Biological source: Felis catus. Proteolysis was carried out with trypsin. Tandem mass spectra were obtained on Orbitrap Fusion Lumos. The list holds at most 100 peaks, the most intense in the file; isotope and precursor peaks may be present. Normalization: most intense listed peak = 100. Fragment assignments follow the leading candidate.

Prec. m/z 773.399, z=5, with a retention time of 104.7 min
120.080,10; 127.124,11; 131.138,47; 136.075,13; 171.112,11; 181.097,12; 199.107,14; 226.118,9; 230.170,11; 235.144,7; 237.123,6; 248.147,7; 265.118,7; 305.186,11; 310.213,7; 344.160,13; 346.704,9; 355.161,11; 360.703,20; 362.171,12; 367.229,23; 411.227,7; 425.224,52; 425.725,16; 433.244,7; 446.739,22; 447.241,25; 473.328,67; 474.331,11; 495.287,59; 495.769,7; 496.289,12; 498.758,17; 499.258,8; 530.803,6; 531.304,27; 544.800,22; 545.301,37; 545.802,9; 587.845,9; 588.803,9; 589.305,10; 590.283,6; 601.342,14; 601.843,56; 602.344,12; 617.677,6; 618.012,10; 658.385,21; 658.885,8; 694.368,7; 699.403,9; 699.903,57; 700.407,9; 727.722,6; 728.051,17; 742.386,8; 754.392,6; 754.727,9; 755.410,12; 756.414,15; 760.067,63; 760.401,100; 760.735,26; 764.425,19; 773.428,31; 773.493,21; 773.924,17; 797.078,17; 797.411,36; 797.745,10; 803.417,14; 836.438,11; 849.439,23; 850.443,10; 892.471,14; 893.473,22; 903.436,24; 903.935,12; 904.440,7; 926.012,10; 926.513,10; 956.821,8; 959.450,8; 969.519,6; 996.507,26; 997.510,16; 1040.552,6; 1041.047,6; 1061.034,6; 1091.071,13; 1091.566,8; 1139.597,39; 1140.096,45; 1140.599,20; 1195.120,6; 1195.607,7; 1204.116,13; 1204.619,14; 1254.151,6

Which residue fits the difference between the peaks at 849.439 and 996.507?
The spacing of 147.068 matches phenylalanine (F), whose residue mass is 147.068.

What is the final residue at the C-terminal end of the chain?
Lysine, symbol K.

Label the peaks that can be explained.
473.328,y2 +PK[TMT6plex]
926.012,y11 2+
617.677,y11 3+
1040.552,y13 2+ +ND
1091.071,y14 2+ +T
727.722,y14 3+
1139.597,y15 2+ +P
760.067,y15 3+
1204.116,y16 2+ +E
367.229,b1 +[TMT6plex]-H
495.287,b2 +Q
248.147,b2 2+
360.703,b4 2+ +PQ
849.439,b5 +E
425.224,b5 2+
996.507,b6 +F
498.758,b6 2+
1195.120,y16-H2O 2+
1195.607,y16-NH3 2+
588.803,b8-H2O 2+
344.160,int PTY-H2O
355.161,int PQE
362.171,int PTY
590.283,int PTYVE
120.080,imm F
136.075,imm Y
230.170,cleaved tag
127.124,reporter
131.138,reporter
425.725,b5 2+ iso1
474.331,y2 iso1
496.289,b2 iso1
499.258,b6 2+ iso1
589.305,b8-H2O 2+ iso1
618.012,y11 3+ iso1
760.401,y15 3+ iso1
760.735,y15 3+ iso2
850.443,b5 iso1
926.513,y11 2+ iso1
997.510,b6 iso1
1041.047,y13 2+ iso1
1091.566,y14 2+ iso1
1140.096,y15 2+ iso1
1140.599,y15 2+ iso2
1204.619,y16 2+ iso1

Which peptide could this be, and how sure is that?
1. [TMT6plex]-HQPQEFPTYVEPTNDEIC[Carbamidomethyl]EAFRK[TMT6plex]DPK[TMT6plex] [99%]